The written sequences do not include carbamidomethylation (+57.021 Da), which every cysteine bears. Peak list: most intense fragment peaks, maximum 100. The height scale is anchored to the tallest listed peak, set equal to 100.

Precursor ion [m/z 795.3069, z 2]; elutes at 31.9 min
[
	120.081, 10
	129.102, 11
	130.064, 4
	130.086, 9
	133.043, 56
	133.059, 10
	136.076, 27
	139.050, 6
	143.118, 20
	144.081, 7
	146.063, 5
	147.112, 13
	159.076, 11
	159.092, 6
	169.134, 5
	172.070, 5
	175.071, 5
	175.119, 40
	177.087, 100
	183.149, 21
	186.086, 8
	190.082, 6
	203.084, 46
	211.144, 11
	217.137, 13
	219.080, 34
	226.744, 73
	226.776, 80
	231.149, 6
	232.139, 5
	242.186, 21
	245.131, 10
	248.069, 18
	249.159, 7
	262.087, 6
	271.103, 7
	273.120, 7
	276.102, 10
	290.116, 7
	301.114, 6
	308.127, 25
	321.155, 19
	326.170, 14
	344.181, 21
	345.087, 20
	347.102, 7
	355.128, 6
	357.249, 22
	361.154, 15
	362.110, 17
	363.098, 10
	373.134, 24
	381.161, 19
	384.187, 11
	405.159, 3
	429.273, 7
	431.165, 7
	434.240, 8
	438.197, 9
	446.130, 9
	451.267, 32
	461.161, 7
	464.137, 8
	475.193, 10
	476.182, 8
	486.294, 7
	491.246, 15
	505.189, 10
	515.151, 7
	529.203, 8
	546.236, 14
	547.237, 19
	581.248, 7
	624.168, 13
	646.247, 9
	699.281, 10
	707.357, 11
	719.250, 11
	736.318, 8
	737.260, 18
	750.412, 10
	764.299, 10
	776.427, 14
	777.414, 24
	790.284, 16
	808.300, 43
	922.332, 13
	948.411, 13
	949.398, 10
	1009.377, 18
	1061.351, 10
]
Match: DSCTCLANSCIMSA (prob. 99%)
PTMs: only the fixed ones
Chemical formula: C59H100N18O25S4
Precursor mass error: +0.2 ppm
Explained intensity: 32%
Backbone bonds with an ion: 9 of 13
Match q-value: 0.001
Precursor neutral mass: 1588.599 Da
Residues the ladder does not order: D1-C3, C10-I11, S13-A14
Fragment ions:
177.087 → y2
133.043 → immonium C(cam)
808.300 → b7
308.127 → y3
345.087 → b3-H2O
1009.377 → b9
737.260 → b6
362.110 → internal NSC
790.284 → b7-H2O
361.154 → internal SCI
948.411 → y9-H2O
922.332 → b8
624.168 → b5
719.250 → b6-H2O
159.076 → y2-H2O
363.098 → b3
764.299 → y7-H2O
949.398 → y9-NH3
446.130 → b4-H2O
464.137 → b4
581.248 → y5
273.120 → internal ANS
290.116 → y3-H2O
175.071 → a2

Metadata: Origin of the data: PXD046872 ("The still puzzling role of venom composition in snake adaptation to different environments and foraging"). Venoms from five sympatric pit viper species (Bothrocophias hyoprora, Bothrops taeniatus, Bothrops bilineatus smaragdinus, Bothrops brazili, Bothrops atrox) collected in the wild in the Amazon rainforest were compared. The aim was to see whether venom composition relates to arboreal versus terrestrial habitat or to species dispersal. Venom gland transcriptomes served as the database for shotgun proteomics of venoms pooled per species, each injected three times. Experimental condition: material: venom (pooled per species); extract: in-solution tryptic digest (FASP); setting: wild-caught, Amazon rainforest. For digestion, trypsin was used. Measured on Orbitrap Exploris 480.